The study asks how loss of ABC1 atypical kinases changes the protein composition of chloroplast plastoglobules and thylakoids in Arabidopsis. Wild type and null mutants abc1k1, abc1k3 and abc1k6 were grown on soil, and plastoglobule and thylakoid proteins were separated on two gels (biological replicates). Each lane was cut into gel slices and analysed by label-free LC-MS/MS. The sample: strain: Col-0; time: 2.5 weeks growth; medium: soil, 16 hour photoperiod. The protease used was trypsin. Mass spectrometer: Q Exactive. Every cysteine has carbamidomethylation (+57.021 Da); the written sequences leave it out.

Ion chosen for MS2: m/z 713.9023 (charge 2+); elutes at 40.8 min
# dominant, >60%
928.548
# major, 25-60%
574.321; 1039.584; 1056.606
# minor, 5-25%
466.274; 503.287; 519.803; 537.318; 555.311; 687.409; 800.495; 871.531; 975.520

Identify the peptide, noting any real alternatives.
1. DAALQGALLAELNK	99%

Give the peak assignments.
[(503.287, "y4"), (574.321, "y5"), (687.409, "y6"), (800.495, "y7"), (871.531, "y8"), (928.548, "y9"), (1056.606, "y10"), (1039.584, "y10-NH3"), (519.803, "y10-H2O(2+)")]

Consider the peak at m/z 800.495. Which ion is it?
m/z 800.495: y7, the last 7 residues (LLAELNK), charge 1+.

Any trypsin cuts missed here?
No, none.